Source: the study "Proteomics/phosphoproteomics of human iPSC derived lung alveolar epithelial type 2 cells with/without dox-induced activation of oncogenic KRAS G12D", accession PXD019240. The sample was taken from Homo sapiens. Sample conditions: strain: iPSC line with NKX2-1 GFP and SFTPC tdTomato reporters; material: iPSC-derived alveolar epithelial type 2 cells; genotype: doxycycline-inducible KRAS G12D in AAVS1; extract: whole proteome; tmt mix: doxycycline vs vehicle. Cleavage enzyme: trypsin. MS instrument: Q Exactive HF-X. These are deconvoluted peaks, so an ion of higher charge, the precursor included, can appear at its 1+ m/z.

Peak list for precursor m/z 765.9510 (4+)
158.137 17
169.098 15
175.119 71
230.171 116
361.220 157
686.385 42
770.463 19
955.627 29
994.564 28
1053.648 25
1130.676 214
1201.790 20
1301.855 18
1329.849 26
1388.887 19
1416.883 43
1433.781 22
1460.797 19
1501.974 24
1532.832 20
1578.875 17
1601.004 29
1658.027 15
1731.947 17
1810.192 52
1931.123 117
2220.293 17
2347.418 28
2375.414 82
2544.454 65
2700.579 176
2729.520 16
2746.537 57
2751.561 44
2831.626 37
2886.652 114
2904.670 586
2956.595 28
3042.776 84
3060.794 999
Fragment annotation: y1 175.119; tag ion 230.171; y3 361.220; y6 686.385; y8 1130.676; b4 1201.790; a5 1301.855; b5 1329.849; a6 1388.887; b6 1416.883; y12 1460.797; b8 1601.004; b9 1658.027; y15 1731.947; b12 1931.123; a14 2347.418; b14 2375.414; b17 2700.579; precursor 3060.794
Best hit: [+229.1629]-EK[+229.1629]K[+229.1629]QQSIAGSADSK[+229.1629]PIDVSR (0.90)
PTMs: a TMT 6/10/11-plex tag on the N-terminus, a TMT 6/10/11-plex tag on K2, a TMT 6/10/11-plex tag on K3 and a TMT 6/10/11-plex tag on K14
Calculated mass: 3059.7750 Da
Error: -0.0 ppm
Explained intensity: 63%
Backbone bonds with an ion: 9 of 19
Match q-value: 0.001
From protein: Aminoacyl tRNA synthase complex-interacting multifunctional protein 1 (AIMP1, Q12904)
Protein positions: 135-154
Precursor neutral mass: 3059.775 Da
Residues whose order the peaks leave open: E1-Q4, I7-A8, S10-D12, S13-K14, P15-D17, V18-S19